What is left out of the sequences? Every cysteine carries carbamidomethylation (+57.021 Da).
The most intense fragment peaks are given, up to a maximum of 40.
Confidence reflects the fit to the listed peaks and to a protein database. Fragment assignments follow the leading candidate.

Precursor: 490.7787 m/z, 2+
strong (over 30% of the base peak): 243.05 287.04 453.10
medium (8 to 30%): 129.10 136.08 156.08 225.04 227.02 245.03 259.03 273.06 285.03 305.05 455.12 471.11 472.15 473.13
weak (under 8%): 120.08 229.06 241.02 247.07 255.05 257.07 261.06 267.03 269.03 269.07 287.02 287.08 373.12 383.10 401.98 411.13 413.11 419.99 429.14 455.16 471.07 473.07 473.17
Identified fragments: 156.08 [y(1)]
Proposed peptide: KLDLAAAAAH (prob. 55%); else other (prob. 45%)
Observed mass: 979.543 Da

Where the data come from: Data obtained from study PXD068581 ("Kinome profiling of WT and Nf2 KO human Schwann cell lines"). Organism of origin: Homo sapiens. Experimental condition: strain: hTERT ipn02.3 2lambda Schwann cell line; material: cultured Schwann cells; genotype: NF2 knockout; clone: NF2 knockout clone 3; medium: DMEM with 10% fetal bovine serum; extract: multiplexed kinase inhibitor bead (MIB) enrichment. Enzymatic digestion was performed using trypsin. The mass spectrometer used was Q Exactive HF, with HCD as the fragmentation method.